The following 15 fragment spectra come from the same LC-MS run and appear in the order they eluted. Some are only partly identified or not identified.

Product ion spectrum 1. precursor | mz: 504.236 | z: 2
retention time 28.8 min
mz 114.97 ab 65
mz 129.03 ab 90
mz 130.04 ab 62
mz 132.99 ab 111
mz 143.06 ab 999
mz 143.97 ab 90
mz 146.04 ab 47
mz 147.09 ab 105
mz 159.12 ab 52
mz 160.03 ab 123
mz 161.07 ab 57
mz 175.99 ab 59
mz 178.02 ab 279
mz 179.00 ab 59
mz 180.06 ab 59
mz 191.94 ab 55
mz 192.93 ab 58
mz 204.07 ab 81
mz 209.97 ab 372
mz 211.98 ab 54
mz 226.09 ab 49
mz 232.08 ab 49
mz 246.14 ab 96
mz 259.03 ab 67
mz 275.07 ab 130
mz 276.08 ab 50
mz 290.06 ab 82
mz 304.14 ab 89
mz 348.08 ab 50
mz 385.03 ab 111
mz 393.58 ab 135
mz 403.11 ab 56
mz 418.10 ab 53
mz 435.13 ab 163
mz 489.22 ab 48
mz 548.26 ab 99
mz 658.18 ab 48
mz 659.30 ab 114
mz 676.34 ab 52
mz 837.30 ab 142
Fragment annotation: [(147.09, "y1 +K"), (204.07, "y2 +G"), (348.08, "y4 +SG"), (676.34, "y8"), (418.10, "b4"), (659.30, "b7 +SGP"), (129.03, "y1-H2O"), (658.18, "y8-H2O"), (232.08, "a2")]
ID: QMASSGPSGGK isolated at M+1
How sure: 0.60
Alternatives: NMEMVQQK (0.10)
Observed mass: 1006.457 Da (M+1 peak)

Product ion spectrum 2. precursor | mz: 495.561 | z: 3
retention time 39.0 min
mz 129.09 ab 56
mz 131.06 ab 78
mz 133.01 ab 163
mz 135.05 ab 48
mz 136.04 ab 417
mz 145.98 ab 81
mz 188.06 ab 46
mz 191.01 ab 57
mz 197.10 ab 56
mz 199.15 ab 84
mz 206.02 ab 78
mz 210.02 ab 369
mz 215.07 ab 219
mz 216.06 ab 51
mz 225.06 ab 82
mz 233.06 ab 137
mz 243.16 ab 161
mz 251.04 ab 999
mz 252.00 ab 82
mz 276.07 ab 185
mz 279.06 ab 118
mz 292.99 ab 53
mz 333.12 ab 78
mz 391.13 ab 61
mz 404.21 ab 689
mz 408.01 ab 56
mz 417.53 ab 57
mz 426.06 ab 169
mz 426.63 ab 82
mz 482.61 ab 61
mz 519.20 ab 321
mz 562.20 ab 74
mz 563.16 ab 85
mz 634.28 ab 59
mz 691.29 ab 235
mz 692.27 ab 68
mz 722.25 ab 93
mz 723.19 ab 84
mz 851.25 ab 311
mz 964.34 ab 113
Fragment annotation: [(404.21, "y3 +TRK"), (519.20, "y4 +N(deam)"), (691.29, "y6 +GD"), (964.34, "y8 +LC(cam)"), (482.61, "y8++"), (279.06, "b2 +DY"), (408.01, "b3 +E"), (129.09, "y1-H2O"), (251.04, "a2"), (426.06, "b7++ or y7++"), (851.25, "y7 or b7"), (136.04, "imm(Y)"), (692.27, "y6 13C")]
ID: DYELLC(cam)GDN(deam)TRK
How sure: 0.99
Alternatives: none in contention
Bond coverage: 6 of 11
Observed mass: 1483.661 Da
Stretches of unproven order: D1-Y2, L5-C6, G7-D8, T10-K12

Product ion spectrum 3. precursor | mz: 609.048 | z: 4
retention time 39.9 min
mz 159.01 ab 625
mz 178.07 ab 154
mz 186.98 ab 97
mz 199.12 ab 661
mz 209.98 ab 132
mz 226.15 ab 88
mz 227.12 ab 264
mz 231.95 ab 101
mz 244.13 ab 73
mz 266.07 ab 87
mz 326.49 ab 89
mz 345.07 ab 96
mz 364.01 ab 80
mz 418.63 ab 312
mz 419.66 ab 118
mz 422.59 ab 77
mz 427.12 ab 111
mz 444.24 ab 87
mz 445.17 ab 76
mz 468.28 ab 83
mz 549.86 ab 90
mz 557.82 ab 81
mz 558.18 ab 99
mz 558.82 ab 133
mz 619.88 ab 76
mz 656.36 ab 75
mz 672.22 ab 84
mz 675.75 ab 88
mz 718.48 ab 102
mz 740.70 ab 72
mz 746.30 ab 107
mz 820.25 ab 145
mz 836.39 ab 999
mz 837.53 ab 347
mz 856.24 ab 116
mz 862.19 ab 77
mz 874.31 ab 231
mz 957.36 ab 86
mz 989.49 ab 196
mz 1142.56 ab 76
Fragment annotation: [(444.24, "y4"), (836.39, "y8"), (418.63, "y8++"), (468.28, "y9++ +V"), (427.12, "y4-NH3"), (740.70, "b12-H2O++"), (345.07, "y3 or b3"), (558.82, "y15+++ or y11-H2O++")]
ID: (carb)-SVDDYHEC(cam)HLAKVPSHAVVAR
How sure: 0.25
Alternatives: none in contention
Observed mass: 2432.163 Da

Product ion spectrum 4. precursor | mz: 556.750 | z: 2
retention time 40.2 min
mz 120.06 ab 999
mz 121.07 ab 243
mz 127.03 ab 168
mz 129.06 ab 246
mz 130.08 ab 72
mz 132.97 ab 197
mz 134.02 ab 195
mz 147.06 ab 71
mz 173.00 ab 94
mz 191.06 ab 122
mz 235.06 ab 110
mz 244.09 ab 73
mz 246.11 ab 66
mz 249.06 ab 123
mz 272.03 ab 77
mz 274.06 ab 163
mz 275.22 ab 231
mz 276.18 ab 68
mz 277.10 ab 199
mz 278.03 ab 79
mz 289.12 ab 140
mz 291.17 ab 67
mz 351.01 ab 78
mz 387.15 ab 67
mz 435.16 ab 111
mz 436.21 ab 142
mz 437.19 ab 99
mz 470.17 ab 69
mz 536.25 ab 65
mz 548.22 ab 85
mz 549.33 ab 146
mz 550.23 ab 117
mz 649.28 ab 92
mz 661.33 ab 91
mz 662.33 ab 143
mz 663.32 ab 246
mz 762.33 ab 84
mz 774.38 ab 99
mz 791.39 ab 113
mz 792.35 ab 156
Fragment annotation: [(191.06, "y2 +GD"), (351.01, "y3 +C(cam)"), (244.09, "b2 +KD"), (536.25, "b4 +YE"), (649.28, "b5 +L"), (762.33, "b6 +L"), (173.00, "y2-H2O")]
ID: KDYELLC(cam)GD
How sure: 0.90
Alternatives: none in contention
Bond coverage: 5 of 8
Observed mass: 1111.485 Da
Stretches of unproven order: K1-D2, Y3-E4, G8-D9

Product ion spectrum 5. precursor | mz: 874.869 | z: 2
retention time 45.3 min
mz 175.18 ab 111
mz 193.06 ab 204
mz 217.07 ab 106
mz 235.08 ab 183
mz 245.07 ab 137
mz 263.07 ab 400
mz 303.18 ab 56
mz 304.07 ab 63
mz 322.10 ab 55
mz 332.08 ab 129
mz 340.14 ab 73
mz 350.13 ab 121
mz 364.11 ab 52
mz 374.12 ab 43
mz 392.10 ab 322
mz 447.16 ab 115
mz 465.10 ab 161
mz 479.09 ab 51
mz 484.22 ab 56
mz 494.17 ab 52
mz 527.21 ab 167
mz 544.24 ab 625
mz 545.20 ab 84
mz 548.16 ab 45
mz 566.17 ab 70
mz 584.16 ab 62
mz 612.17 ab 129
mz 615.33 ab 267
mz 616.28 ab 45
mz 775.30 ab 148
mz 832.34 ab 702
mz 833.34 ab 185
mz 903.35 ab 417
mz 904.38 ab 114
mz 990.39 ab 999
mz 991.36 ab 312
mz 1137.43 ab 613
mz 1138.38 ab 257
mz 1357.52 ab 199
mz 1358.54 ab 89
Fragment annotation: no ion series assigned
ID: unassigned
Observed mass: 1747.723 Da

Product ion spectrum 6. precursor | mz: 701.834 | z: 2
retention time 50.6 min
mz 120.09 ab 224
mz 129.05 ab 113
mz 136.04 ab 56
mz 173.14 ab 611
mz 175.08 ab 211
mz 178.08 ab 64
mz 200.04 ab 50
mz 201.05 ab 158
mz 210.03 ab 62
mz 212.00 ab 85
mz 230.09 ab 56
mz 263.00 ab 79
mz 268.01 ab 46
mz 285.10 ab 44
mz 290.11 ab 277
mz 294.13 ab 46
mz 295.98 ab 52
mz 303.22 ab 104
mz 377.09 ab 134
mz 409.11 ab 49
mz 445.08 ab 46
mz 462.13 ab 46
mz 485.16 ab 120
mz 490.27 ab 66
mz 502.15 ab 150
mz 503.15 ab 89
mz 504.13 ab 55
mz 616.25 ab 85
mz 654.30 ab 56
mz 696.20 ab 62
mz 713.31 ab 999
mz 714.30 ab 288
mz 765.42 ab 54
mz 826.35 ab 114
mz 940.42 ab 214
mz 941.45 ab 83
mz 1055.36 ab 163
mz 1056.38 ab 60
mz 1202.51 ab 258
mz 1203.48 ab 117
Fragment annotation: [(175.08, "y1 +R"), (290.11, "y2 +D"), (502.15, "y4 +PD"), (616.25, "y5 +N"), (713.31, "y6 +P"), (826.35, "y7 +L"), (940.42, "y8 +N"), (1055.36, "y9 +D"), (1202.51, "y10 +F"), (201.05, "b2 +TV"), (485.16, "y4-NH3"), (696.20, "y6-NH3"), (445.08, "b4-H2O"), (173.14, "a2"), (120.09, "imm(F)"), (714.30, "y6 13C"), (941.45, "y8 13C"), (1056.38, "y9 13C"), (1203.48, "y10 13C")]
ID: TVFDNLPNPDDR
How sure: 0.99
Alternatives: none in contention
Bond coverage: 9 of 11
Observed mass: 1401.653 Da
Stretches of unproven order: T1-V2, P9-D10

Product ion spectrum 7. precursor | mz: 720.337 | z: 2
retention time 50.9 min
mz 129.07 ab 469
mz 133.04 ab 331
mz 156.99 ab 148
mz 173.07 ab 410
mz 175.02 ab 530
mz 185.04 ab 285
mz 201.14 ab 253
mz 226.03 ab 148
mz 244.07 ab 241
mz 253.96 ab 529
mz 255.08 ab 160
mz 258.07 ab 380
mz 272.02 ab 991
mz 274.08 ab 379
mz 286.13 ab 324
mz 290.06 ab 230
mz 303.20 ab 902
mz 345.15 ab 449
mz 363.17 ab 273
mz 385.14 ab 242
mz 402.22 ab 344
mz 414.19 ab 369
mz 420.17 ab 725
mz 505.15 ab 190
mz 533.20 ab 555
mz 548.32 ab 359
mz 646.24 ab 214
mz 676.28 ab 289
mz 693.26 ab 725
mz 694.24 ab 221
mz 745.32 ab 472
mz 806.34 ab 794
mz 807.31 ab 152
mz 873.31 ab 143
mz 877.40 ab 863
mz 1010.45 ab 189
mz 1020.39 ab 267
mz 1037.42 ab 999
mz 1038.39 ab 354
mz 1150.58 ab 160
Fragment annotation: [(363.17, "y3 +SEK"), (420.17, "y4 +G"), (533.20, "y5 +I"), (693.26, "y6 +C(cam)"), (806.34, "y7 +L"), (877.40, "y8 +A"), (1037.42, "y9 +C(cam)"), (1150.58, "y10 +L"), (402.22, "b4"), (129.07, "y1-H2O"), (345.15, "y3-H2O"), (676.28, "y6-NH3"), (1020.39, "y9-NH3"), (185.04, "b2-NH3"), (272.02, "b3-NH3"), (385.14, "b4-NH3"), (694.24, "y6 13C"), (807.31, "y7 13C"), (1038.39, "y9 13C")]
ID: NSSLC(cam)ALC(cam)IGSEK isolated at M+1
How sure: 0.90
Alternatives: N(deam)SSLC(cam)ALC(cam)IGSEK (0.10)
Bond coverage: 8 of 12
Observed mass: 1438.659 Da (M+1 peak)
Stretches of unproven order: N1-S3, S11-K13

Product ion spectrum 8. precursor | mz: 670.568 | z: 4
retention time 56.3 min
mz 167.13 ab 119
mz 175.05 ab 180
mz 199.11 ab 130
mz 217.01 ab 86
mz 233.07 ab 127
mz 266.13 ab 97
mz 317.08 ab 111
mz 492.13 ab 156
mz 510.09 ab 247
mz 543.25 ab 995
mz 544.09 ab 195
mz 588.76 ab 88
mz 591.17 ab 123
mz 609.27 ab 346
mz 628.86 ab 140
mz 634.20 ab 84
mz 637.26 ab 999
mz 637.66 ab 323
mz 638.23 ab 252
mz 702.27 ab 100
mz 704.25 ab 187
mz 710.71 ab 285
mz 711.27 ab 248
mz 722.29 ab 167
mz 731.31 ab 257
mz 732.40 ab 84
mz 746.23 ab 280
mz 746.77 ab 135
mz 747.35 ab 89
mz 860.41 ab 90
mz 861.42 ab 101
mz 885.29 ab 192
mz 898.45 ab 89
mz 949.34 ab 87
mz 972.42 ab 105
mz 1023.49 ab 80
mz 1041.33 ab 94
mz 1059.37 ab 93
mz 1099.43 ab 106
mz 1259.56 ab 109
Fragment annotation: [(175.05, "y1 +R"), (317.08, "y3 +AA"), (543.25, "y5 +PE"), (588.76, "y10++"), (637.26, "y11++ +P"), (710.71, "y12++ +F"), (746.23, "y13++ +A"), (510.09, "b4"), (609.27, "b5 +V"), (722.29, "b6 +L"), (885.29, "b7 +Y"), (972.42, "b8 +S"), (1059.37, "b9 +S"), (1259.56, "b11 +EA"), (591.17, "b5-H2O"), (1041.33, "b9-H2O"), (492.13, "b4-H2O or y13-H2O+++"), (704.25, "b6-H2O or b12++"), (544.09, "y5 13C")]
ID: (cam)-EDAHVLYSSEAFPTNFRDPEAAR
How sure: 0.35
Alternatives: EDAH(cam)VLYSSEAFPTNFRDPEAAR (0.20); ED(cam)AHVLYSSEAFPTNFRDPEAAR (0.10); E(cam)DAHVLYSSEAFPTNFRDPEAAR (0.10)
Observed mass: 2678.243 Da

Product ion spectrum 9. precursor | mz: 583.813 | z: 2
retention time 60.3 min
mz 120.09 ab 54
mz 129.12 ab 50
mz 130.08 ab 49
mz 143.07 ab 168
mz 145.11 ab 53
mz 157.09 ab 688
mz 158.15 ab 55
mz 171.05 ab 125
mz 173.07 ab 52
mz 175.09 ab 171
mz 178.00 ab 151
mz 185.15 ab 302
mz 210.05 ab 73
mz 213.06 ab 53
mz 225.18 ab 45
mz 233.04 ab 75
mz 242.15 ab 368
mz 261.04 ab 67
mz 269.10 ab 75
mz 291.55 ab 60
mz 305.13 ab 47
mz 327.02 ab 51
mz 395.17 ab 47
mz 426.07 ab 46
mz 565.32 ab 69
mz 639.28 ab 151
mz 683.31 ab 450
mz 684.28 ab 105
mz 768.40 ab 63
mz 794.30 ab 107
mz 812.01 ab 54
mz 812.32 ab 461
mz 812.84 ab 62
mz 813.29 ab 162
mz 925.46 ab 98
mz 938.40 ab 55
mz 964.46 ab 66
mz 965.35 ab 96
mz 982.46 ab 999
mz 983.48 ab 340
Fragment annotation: [(175.09, "y1 +R"), (683.31, "y5"), (812.32, "y6 +E"), (925.46, "y7 +L"), (982.46, "y8 +G"), (185.15, "b2 +AL"), (242.15, "b3 +G"), (305.13, "y2-NH3"), (565.32, "y4-NH3"), (794.30, "y6-H2O"), (157.09, "a2"), (120.09, "imm(F)"), (684.28, "y5 13C"), (983.48, "y8 13C")]
ID: ALGLETPYFR
How sure: 0.99
Alternatives: none in contention
Bond coverage: 5 of 9
Observed mass: 1165.611 Da
Stretches of unproven order: A1-L2, T6-F9

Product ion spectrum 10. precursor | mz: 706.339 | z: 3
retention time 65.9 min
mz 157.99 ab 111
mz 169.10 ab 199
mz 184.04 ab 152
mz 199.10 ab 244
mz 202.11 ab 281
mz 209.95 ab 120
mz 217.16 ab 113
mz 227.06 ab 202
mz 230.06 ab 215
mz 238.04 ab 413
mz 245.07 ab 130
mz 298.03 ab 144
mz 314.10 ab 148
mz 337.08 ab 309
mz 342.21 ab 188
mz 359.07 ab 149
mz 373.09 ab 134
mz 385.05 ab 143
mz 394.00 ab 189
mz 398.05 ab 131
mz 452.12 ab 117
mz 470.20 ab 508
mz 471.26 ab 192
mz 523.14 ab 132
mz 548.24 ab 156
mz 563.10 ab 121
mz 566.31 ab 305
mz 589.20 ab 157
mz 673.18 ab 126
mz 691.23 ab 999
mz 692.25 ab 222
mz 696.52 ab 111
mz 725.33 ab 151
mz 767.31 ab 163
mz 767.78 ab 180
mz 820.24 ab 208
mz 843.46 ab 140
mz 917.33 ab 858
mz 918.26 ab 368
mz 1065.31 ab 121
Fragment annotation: [(394.00, "y3 +SC(cam)K"), (523.14, "y4 +E"), (691.23, "y6 +PA"), (820.24, "y7 +E"), (917.33, "y8 +P"), (767.78, "y13++"), (230.06, "b2 +(cam)-TA"), (398.05, "b4 +PA"), (673.18, "y6-H2O"), (566.31, "b6-H2O"), (202.11, "a2"), (692.25, "y6 13C"), (918.26, "y8 13C")]
ID: (cam)-TAPASVPPFQFPEPAESC(cam)K
How sure: 0.70
Alternatives: none in contention
Observed mass: 2115.995 Da

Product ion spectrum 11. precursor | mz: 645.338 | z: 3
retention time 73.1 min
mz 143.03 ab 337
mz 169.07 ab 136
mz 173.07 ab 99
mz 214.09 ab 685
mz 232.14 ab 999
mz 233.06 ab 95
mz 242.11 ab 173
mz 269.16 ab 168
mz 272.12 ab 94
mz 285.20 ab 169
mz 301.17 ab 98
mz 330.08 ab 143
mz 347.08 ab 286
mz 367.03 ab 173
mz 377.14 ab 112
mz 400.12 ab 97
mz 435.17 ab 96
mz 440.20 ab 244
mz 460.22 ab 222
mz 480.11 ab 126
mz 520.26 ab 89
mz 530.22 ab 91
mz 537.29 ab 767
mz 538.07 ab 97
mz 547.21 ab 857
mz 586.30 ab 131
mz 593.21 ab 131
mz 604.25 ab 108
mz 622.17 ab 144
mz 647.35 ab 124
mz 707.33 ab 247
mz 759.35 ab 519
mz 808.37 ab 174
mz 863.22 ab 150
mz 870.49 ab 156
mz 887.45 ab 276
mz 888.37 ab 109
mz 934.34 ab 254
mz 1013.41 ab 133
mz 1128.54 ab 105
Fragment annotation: [(232.14, "y2 +GR"), (347.08, "y3 +N(deam)"), (460.22, "y4 +L"), (547.21, "y5 +S"), (759.35, "y7 +LV"), (887.45, "y8 +Q"), (1128.54, "y11 +GAI"), (622.17, "y12++ +D"), (143.03, "b2 +AA"), (214.09, "b3 +A"), (400.12, "b5 +VS"), (863.22, "b10"), (934.34, "b11 +A"), (330.08, "y3-NH3"), (530.22, "y5-NH3"), (870.49, "y8-NH3"), (888.37, "y8 13C")]
ID: AAAVSSGFDGAIQLVSLN(deam)GR
How sure: 0.98
Alternatives: none in contention
Bond coverage: 13 of 19
Observed mass: 1932.992 Da
Stretches of unproven order: V4-S5, S6-F8, L14-V15, G19-R20

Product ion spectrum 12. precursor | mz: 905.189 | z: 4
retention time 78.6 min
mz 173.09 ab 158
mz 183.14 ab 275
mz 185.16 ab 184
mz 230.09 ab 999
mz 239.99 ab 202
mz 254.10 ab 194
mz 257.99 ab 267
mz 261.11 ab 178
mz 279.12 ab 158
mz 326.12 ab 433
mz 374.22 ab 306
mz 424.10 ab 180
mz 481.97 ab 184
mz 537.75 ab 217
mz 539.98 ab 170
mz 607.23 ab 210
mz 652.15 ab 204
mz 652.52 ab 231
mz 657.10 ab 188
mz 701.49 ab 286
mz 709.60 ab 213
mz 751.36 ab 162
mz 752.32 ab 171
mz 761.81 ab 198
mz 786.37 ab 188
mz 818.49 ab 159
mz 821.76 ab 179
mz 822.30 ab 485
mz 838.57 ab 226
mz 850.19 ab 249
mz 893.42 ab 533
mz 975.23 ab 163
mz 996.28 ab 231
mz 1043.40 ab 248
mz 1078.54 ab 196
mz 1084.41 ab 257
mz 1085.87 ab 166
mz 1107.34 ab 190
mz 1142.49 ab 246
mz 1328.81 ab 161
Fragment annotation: no ion series assigned
ID: no confident match
Observed mass: 3616.727 Da

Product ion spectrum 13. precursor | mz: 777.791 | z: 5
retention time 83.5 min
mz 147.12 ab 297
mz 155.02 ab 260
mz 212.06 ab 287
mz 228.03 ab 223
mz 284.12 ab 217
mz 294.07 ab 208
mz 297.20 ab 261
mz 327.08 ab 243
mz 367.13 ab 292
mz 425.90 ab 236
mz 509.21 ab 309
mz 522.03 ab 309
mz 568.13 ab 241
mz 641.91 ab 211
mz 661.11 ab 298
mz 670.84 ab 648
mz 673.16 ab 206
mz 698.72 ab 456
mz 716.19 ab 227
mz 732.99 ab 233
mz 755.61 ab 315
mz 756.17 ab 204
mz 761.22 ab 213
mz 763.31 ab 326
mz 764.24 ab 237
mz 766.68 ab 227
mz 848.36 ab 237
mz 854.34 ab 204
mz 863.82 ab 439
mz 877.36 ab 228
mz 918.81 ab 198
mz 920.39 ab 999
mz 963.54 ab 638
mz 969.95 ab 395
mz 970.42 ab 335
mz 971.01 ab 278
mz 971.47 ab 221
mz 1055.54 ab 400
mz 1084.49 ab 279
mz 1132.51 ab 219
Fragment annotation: [(147.12, "y1 +K"), (294.07, "y2 +F"), (522.03, "y4 +DL"), (763.31, "y6 +QI"), (863.82, "y14++"), (920.39, "y15++ +L"), (969.95, "y16++ +V"), (1055.54, "y18++ +GL"), (1132.51, "y20++ +GP"), (848.36, "b7"), (963.54, "b8 +D"), (568.13, "b10++ +AT"), (641.91, "b11++ +F"), (698.72, "b12++ +N"), (755.61, "b13++ +I"), (1084.49, "b29+++"), (228.03, "a2")]
ID: (carb)-DPNPMHIDATFNIIGPGLVLSNPDRPC(cam)HQIDLFK
How sure: 0.15
Alternatives: (carb)-DPNPMHIDATFNIIGPGIVLSNPDRPC(cam)HQIDLFK (0.15)
Observed mass: 3883.919 Da

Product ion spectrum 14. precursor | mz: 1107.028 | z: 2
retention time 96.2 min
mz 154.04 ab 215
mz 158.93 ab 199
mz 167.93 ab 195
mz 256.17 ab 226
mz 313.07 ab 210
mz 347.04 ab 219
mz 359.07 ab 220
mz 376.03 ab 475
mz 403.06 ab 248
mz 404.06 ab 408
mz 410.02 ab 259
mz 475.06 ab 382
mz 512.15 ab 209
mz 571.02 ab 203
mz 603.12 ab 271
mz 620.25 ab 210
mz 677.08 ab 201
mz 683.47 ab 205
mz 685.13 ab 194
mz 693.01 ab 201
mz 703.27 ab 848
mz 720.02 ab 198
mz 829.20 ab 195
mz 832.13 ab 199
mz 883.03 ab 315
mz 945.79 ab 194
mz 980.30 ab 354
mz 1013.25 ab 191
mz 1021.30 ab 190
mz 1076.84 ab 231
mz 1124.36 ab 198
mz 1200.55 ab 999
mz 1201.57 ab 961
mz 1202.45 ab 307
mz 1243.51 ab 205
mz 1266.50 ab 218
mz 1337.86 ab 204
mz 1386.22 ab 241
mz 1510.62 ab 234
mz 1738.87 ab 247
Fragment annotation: [(703.27, "y5"), (1200.55, "y10"), (1738.87, "y14"), (404.06, "b2 +(cam)-C(cam)W"), (475.06, "b3 +A"), (1013.25, "b7"), (685.13, "b5-H2O"), (832.13, "b6-H2O"), (376.03, "a2"), (1510.62, "b12 or y12"), (158.93, "imm(W)")]
ID: (cam)-C(cam)WALDFYPEAISLTWQR
How sure: 0.30
Alternatives: none in contention
Observed mass: 2212.041 Da

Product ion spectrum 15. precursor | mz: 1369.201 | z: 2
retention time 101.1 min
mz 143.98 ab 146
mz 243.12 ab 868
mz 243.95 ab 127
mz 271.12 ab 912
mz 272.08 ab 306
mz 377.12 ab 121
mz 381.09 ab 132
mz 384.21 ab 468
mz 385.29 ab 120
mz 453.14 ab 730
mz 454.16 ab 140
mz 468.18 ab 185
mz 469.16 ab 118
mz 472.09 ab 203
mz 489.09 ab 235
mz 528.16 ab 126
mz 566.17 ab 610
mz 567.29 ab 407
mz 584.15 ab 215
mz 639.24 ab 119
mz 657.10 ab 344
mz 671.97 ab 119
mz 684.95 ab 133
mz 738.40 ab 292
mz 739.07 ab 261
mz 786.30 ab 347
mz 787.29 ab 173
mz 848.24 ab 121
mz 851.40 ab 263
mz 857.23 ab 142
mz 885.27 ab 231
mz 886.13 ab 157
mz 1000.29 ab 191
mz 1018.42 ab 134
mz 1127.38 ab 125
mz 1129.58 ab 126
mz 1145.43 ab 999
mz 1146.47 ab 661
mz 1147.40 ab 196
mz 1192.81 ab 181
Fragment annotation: [(489.09, "y4"), (848.24, "y7 +TEE"), (1145.43, "y10 +PEA"), (271.12, "b2 +(cam)-NV"), (384.21, "b3 +L"), (584.15, "b5 +SI"), (472.09, "y4-NH3"), (1127.38, "y10-H2O"), (453.14, "b4-H2O"), (566.17, "b5-H2O"), (738.40, "b7-H2O"), (851.40, "b8-H2O"), (143.98, "a1"), (243.12, "a2"), (385.29, "b3 13C"), (1146.47, "y10 13C")]
ID: (cam)-NVLSIATITFTQFVPEATEEEVNK
How sure: 0.35
Alternatives: none in contention
Observed mass: 2736.387 Da

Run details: Digestion of the proteins employed trypsin. Fragmentation used: HCD. Fragment masses are of low resolution, good to about 0.5 m/z.